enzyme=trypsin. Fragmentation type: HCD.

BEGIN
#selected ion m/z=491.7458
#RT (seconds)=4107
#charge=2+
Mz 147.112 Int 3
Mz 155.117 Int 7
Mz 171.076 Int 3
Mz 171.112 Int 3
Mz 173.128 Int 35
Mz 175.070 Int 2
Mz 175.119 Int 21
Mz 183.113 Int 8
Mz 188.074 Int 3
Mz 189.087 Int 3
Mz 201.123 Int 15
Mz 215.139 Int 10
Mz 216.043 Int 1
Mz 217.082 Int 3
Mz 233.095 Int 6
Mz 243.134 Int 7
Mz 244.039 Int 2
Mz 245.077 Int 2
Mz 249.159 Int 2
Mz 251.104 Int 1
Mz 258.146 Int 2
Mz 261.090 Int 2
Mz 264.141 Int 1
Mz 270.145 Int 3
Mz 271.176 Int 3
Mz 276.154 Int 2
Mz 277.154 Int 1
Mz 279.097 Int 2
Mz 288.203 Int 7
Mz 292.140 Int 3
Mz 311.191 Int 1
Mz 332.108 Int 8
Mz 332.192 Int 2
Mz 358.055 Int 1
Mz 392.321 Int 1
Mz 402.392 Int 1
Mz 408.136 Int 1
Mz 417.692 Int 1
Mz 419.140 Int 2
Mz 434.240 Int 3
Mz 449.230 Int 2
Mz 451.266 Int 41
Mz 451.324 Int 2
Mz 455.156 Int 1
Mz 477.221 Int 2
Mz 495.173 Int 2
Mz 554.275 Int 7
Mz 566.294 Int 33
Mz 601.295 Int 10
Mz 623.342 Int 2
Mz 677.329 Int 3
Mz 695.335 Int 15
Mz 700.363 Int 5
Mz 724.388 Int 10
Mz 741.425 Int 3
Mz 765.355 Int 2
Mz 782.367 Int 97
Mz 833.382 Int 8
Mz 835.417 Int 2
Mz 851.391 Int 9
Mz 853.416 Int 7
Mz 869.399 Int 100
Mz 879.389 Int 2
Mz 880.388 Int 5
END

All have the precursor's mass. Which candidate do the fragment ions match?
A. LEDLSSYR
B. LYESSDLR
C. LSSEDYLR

Selected: C, LSSEDYLR. Count of matched b and y ions: 3 for A, 4 for B and 8 for C.

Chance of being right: 0.99
Annotated peaks: [(175.119, "y1 +R"), (288.203, "y2 +L"), (451.266, "y3 +Y"), (566.294, "y4 +D"), (695.335, "y5 +E"), (782.367, "y6 +S"), (869.399, "y7 +S"), (201.123, "b2 +LS"), (271.176, "y2-NH3"), (434.240, "y3-NH3"), (677.329, "y5-H2O"), (851.391, "y7-H2O"), (183.113, "b2-H2O"), (270.145, "b3-H2O"), (173.128, "a2"), (175.070, "int(SS)"), (189.087, "int(SE-CO)"), (217.082, "int(SE)"), (245.077, "int(ED)"), (249.159, "int(YL-CO)"), (251.104, "int(DY-CO)"), (277.154, "int(YL)"), (279.097, "int(DY)"), (332.108, "int(SED)"), (419.140, "int(SSED)"), (495.173, "int(SEDY)")]